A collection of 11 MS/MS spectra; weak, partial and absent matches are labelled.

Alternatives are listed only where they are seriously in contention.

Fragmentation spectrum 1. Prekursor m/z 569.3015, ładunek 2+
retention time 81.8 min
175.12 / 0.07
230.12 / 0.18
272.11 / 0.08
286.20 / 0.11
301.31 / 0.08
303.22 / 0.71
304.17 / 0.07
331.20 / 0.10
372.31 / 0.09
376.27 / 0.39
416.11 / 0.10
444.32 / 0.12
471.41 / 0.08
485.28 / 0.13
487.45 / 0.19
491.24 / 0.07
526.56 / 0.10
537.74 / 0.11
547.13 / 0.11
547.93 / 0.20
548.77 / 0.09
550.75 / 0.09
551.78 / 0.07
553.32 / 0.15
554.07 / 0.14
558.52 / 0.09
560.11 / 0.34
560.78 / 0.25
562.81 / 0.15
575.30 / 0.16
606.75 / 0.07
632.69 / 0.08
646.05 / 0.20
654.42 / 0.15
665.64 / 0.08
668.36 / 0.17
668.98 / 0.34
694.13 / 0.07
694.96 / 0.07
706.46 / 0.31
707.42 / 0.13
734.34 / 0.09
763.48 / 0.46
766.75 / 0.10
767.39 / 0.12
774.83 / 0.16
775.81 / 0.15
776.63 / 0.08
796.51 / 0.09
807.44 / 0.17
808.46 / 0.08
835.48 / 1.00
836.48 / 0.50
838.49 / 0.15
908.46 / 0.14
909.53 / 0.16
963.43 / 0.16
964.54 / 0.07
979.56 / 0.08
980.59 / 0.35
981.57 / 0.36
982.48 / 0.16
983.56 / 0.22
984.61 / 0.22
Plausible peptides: {"(tmt)-TLMMEQR": 0.98}
Identified fragments:
175.12	y1
286.20	y2-NH3
303.22	y2 or a1
331.20	b1
444.32	b2
560.11	prec-H2O^2+
575.30	b3
706.46	b4
707.42	b4 M+1
807.44	y6
808.46	y6 M+1
835.48	b5
836.48	b5 M+1
963.43	b6
964.54	b6 M+1

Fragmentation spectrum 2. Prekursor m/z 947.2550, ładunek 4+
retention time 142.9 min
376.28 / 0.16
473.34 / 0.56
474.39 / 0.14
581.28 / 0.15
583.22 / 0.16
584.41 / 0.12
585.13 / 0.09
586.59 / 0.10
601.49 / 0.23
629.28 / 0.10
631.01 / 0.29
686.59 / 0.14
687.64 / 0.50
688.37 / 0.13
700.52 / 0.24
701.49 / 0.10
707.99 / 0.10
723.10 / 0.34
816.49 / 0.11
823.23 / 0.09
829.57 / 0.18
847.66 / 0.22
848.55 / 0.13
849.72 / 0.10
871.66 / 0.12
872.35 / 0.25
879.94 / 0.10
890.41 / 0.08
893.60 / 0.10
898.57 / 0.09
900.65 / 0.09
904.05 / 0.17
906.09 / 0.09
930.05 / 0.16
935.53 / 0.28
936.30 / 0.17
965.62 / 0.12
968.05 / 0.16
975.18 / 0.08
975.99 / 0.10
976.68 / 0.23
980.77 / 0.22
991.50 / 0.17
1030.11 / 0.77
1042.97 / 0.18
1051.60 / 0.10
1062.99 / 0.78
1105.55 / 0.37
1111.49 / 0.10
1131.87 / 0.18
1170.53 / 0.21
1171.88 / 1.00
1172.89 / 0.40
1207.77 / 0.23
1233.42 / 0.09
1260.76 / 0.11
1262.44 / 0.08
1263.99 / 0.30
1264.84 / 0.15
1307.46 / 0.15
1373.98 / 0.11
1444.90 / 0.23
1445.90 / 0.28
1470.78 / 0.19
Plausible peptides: {"(tmt)-VAASASLSNMVLAPLQSMQQNQDPEVFVQPK(tmt)": 0.90}
Identified fragments:
376.28	y1
473.34	y2
474.39	y2 M+1
601.49	y3
687.64	b12^2+
700.52	y4
701.49	y4 M+1
723.10	b13^2+
829.57	b7 or y5-H2O
847.66	y5
848.55	y5 M+1
893.60	y13^2+
898.57	b8-H2O
935.53	b17^2+
1171.88	y18^2+
1260.76	b11
1263.99	y20^2+
1373.98	b12
1444.90	b13

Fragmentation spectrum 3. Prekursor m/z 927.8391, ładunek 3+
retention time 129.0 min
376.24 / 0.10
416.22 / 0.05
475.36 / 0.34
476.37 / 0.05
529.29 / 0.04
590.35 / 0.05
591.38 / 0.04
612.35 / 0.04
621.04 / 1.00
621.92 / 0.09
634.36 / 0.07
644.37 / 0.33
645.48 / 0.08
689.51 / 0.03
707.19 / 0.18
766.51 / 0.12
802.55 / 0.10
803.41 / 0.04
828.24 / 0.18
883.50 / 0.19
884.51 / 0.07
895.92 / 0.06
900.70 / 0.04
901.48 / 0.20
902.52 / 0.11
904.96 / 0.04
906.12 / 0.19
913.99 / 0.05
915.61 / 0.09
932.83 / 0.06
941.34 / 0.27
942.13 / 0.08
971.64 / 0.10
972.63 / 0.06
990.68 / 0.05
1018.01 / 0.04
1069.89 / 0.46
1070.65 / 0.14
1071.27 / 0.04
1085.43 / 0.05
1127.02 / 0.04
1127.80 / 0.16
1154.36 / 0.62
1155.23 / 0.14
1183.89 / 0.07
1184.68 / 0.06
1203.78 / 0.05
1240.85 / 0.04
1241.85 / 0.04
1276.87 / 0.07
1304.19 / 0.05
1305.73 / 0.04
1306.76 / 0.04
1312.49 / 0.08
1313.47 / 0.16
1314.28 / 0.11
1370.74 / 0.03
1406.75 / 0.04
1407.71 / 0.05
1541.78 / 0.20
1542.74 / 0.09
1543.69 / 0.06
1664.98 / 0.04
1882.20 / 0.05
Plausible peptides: {"(tmt)-GEIDASVPELEGDLRGPQVDVK(tmt)": 0.99}
Identified fragments:
376.24	y1
416.22	b2
475.36	y2
476.37	y2 M+1
529.29	b3
590.35	y3
621.04	y9^2+ or b10^2+
644.37	b4
645.48	b4 M+1
689.51	y4
707.19	y11^2+
802.55	b6
803.41	b6 M+1
828.24	y13^2+ or b14^2+
883.50	b7-H2O or y14-H2O^2+
901.48	b7
902.52	b7 M+1
906.12	b15^2+
941.34	y15^2+
971.64	y7
972.63	y7 M+1
990.68	y16^2+
1069.89	y18^2+
1127.02	y19^2+
1127.80	y8
1154.36	b20^2+
1183.89	y20^2+
1203.78	b21^2+
1240.85	y9
1541.78	b13 or y12

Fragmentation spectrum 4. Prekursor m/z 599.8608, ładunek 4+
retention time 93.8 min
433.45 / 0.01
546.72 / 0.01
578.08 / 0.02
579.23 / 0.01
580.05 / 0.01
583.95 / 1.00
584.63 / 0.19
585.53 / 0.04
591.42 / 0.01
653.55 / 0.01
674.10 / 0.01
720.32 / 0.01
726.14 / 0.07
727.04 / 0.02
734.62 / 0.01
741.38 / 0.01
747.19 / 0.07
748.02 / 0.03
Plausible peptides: {"(tmt)-FK(tmt)MPEM(ox)SIK(tmt)PQK(tmt)": 0.80, "(tmt)-FK(tmt)M(ox)PEMSIK(tmt)PQK(tmt)": 0.10}
Too few site-determining ions to place the modification firmly.
Identified fragments, taking the likeliest candidate: nothing assigned

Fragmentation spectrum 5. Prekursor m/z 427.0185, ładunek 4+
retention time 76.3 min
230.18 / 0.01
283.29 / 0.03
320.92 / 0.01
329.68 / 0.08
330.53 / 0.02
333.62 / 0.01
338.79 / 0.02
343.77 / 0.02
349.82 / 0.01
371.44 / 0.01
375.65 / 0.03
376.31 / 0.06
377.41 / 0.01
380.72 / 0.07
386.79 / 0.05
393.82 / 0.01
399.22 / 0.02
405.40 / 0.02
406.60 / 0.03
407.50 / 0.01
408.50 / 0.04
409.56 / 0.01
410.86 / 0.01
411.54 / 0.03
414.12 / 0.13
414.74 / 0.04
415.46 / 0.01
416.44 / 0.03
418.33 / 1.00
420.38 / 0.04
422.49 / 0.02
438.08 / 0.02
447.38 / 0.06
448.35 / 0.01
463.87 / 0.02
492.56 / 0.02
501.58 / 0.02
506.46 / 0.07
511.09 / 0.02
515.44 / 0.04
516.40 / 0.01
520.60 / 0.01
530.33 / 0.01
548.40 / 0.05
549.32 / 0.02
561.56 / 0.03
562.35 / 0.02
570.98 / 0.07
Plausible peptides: {"(tmt)-VVHTILHQTAK(tmt)": 0.99}
Identified fragments:
376.31	y1
377.41	y1 M+1
447.38	y2
448.35	y2 M+1
515.44	b7^2+
548.40	y3
549.32	y3 M+1

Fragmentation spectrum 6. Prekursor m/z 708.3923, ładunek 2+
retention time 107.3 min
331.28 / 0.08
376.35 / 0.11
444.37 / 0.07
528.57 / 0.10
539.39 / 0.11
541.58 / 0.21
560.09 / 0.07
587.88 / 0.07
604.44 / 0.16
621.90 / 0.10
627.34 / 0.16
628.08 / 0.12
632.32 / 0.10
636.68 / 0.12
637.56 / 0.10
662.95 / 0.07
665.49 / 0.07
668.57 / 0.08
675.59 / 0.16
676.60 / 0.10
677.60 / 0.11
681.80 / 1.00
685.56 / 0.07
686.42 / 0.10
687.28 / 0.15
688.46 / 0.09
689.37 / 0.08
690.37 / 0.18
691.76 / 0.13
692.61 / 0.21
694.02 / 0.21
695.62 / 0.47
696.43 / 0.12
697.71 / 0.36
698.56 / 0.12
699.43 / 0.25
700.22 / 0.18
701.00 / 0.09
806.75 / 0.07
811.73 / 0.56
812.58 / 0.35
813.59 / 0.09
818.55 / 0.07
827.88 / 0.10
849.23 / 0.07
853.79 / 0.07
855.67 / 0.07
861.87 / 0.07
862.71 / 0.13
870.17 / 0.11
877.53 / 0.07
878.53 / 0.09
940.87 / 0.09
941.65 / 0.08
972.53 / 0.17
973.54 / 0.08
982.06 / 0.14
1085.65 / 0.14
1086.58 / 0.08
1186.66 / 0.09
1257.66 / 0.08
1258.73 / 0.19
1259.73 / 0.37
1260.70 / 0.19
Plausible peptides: {"(tmt)-TLC(cam)LC(cam)YK(tmt)": 0.90}
Identified fragments:
331.28	b1
376.35	y1
444.37	b2
539.39	y2
604.44	b3
877.53	b5
972.53	y5
973.54	y5 M+1
1085.65	y6
1086.58	y6 M+1

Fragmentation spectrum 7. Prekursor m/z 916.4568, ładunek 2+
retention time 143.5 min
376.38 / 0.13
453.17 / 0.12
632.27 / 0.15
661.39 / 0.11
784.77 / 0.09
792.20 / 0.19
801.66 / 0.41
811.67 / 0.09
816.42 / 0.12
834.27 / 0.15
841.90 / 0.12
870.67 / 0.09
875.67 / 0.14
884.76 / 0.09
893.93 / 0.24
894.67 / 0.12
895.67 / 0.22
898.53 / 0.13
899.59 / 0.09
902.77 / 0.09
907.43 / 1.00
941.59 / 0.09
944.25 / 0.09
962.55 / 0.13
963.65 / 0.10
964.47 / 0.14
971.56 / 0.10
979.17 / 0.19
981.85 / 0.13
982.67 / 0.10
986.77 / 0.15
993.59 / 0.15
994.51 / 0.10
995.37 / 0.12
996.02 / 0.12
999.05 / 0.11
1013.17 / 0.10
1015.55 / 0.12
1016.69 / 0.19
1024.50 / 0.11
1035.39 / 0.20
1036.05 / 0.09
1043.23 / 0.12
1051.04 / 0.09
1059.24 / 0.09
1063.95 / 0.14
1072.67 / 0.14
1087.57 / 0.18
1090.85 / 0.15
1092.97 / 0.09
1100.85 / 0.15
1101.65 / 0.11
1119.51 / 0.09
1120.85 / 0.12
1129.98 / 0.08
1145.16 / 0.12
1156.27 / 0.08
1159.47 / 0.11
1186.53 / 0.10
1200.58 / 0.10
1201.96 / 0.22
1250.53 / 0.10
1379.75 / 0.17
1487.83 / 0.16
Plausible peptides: {"(tmt)-DTGELASSFLEFMR": 0.90}
Identified fragments:
453.17	y3
632.27	b4
816.42	b6
907.43	prec-H2O^2+
1016.69	y8
1087.57	y9
1119.51	b9-H2O
1200.58	y10
1250.53	b10
1379.75	b11
1487.83	y13

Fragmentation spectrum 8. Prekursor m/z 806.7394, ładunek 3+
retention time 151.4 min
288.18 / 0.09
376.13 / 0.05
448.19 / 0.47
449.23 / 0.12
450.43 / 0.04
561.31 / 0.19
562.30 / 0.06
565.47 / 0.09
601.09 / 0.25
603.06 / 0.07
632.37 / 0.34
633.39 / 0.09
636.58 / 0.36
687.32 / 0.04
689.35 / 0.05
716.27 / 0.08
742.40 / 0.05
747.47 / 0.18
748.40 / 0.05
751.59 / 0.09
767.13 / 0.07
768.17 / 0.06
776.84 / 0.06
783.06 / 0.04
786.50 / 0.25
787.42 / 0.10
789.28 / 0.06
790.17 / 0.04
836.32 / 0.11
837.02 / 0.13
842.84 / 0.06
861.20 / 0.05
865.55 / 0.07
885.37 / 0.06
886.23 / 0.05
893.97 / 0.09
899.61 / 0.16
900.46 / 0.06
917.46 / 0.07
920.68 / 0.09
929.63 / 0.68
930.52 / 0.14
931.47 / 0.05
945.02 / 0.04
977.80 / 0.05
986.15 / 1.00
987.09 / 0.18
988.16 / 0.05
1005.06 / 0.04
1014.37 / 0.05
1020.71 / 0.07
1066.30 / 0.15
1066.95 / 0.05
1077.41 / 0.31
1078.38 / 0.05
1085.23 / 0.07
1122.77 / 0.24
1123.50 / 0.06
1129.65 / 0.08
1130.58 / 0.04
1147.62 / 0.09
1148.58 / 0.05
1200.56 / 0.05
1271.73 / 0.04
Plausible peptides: {"(tmt)-SLQEVLDDAADDIGDALC(cam)IR": 0.99}
Identified fragments:
288.18	y2
448.19	y3
449.23	y3 M+1
561.31	y4
562.30	y4 M+1
565.47	y10-H2O^2+ or b8^2+
601.09	y11-H2O^2+ or b9^2+
632.37	y5
633.39	y5 M+1
636.58	b10^2+
687.32	b4
742.40	b12-H2O^2+
747.47	y6
748.40	y6 M+1
751.59	b12^2+ or y14-H2O^2+
786.50	b5
836.32	b14^2+
893.97	b15^2+
899.61	b6
917.46	y8
920.68	b16-H2O^2+
929.63	b16^2+
986.15	b17^2+
1066.30	b18^2+
1122.77	b19^2+
1129.65	b8
1130.58	b8 M+1
1147.62	y10
1148.58	y10 M+1
1271.73	b10

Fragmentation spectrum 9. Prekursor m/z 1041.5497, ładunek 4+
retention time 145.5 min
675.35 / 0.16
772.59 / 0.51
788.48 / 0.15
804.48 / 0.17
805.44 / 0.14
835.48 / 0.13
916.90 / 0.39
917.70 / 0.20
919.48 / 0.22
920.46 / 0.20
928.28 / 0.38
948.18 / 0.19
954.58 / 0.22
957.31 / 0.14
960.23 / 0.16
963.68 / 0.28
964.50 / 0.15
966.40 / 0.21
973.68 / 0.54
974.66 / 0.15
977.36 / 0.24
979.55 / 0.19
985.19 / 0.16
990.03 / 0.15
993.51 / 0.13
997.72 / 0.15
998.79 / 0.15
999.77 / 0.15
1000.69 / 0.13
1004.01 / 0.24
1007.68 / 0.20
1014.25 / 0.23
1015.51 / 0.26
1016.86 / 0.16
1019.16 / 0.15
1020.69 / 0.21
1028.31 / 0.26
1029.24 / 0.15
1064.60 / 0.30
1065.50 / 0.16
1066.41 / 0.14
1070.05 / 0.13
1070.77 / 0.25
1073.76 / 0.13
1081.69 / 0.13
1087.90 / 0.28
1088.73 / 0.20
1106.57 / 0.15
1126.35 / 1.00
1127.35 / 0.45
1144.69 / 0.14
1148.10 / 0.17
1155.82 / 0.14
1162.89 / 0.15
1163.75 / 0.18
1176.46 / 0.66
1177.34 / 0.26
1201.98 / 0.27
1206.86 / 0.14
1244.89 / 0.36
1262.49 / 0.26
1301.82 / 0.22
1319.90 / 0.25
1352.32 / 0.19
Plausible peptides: {"(tmt)-STLLATIQEHGYPTINLGIVGDNPDDLLNALNEGISR": 0.90}
Identified fragments:
675.35	y6
772.59	b12^2+
788.48	y7
928.28	b15^2+
973.68	y9
974.66	y9 M+1
985.19	b16^2+
1070.05	b18^2+
1126.35	b19^2+
1176.46	b20^2+
1262.49	b22^2+ or y24^2+

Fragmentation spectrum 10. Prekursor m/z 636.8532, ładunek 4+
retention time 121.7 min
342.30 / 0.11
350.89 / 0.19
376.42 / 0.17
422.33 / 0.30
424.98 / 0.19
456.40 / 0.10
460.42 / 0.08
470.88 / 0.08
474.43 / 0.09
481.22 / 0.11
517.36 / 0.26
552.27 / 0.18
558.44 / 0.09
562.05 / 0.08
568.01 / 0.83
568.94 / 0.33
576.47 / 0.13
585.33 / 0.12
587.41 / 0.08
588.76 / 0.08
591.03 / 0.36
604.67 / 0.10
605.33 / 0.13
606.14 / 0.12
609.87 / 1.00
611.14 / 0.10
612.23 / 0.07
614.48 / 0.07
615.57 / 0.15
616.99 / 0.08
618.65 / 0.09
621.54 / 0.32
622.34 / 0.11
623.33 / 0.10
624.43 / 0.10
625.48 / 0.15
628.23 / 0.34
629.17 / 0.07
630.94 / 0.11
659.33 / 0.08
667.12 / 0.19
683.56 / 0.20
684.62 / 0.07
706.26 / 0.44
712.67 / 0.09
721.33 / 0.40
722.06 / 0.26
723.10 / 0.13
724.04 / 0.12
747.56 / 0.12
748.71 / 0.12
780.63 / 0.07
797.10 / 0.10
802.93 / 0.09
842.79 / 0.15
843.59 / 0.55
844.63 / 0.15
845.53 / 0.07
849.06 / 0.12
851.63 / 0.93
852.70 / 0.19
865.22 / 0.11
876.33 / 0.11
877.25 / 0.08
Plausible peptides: {"(tmt)-ILLNC(cam)PYC(cam)TFNADK(tmt)K(tmt)": 0.99}
Identified fragments:
376.42	y1
456.40	b2
568.01	y10^3+
591.03	y6^2+
621.54	y11^3+
683.56	b4
684.62	b4 M+1
721.33	y8^2+
802.93	y9^2+
843.59	b5
844.63	b5 M+1
849.06	b12^2+
851.63	y10^2+

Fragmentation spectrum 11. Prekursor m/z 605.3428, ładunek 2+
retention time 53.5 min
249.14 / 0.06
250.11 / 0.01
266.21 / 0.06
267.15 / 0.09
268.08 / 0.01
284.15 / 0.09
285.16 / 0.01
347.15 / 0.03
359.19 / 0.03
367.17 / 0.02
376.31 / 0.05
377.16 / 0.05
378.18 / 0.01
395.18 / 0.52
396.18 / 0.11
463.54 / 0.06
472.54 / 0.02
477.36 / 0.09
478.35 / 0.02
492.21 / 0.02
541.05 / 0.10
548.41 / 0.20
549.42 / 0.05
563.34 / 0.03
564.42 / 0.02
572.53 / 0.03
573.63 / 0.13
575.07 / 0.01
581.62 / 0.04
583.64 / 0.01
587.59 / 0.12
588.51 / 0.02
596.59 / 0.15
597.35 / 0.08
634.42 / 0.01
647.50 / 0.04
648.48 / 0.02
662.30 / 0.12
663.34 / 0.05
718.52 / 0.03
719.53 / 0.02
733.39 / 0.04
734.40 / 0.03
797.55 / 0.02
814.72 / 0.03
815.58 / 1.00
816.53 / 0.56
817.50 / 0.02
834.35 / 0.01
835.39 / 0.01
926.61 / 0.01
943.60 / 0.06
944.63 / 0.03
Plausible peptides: {"(ac)-SHQPAVATK(tmt)": 0.99}
Identified fragments:
249.14	b2-H2O
267.15	b2
359.19	y1-NH3
367.17	a3
376.31	y1
395.18	b3
396.18	b3 M+1
472.54	y7^2+
477.36	y2
478.35	y2 M+1
492.21	b4
541.05	y8^2+
548.41	y3
549.42	y3 M+1
563.34	b5
596.59	prec-H2O^2+
647.50	y4
648.48	y4 M+1
662.30	b6
663.34	b6 M+1
718.52	y5
719.53	y5 M+1
733.39	b7
815.58	y6
816.53	y6 M+1
943.60	y7
944.63	y7 M+1

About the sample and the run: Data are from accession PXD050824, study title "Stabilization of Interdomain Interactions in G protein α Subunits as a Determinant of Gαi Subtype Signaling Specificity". The sample comes from Homo sapiens. Proximity-labeling proteomics compared the interaction partners of the closely related G protein subunits Gαi1 and Gαi2 to explain why Gαi1 engages targets such as PDZ-RhoGEF more strongly. Labeled proteins were digested on bead, multiplexed with TMT 11-plex and fractionated, so each run mixes all conditions. The protein sample was treated with trypsin for digestion. Setup: Orbitrap Fusion, CID. Fragment tolerance: 0.5 m/z.